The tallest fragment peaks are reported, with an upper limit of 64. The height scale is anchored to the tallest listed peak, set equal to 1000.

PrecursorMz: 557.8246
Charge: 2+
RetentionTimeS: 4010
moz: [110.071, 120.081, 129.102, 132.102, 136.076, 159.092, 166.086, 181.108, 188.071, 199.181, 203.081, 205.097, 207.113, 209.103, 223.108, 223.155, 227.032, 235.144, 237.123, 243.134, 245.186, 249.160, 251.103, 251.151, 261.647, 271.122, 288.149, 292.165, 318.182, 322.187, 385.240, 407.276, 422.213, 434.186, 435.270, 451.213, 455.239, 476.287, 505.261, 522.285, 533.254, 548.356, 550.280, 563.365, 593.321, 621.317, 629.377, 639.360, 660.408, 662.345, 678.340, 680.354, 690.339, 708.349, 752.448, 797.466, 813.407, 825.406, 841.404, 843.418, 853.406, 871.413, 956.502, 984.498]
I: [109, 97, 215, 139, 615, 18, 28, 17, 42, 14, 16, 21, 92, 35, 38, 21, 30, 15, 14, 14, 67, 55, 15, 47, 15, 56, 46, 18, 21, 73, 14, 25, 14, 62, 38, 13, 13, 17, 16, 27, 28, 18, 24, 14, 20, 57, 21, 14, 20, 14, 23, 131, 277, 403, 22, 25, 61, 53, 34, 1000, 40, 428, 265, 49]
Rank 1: AYKILAHLW
Confidence: 98%
Runners-up: nothing close
Modifications: none | Formula: C56H83N13O11 | Calculated mass: 1113.6335 Da | Error: +1.0 ppm | Explained intensity: 19% | Bond coverage: 5 of 8 | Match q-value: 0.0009 | Protein match: Replication factor C subunit 2 (RFC2, P35250) | Stretches of unproven order: A1-K3, L5-A6
Interpreted peaks: imm. H (110.071), imm. Y (136.076), imm. W (159.092), y1 (205.097), a2 (207.113), y2 (318.182), y3 (455.239), b4 (476.287), y5 (639.360), b6 (660.408), y6 (752.448), b7 (797.466)

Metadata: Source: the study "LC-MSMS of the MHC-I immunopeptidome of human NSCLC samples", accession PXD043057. The analysed material came from Homo sapiens. The sample: material: lung tumor tissue; clinical group: non-small cell lung carcinoma; extract: MHC class I immunoprecipitation (W6/32), eluted peptides. No protease digestion was performed before the peptides were measured. Instrument for these spectra: orbitrap.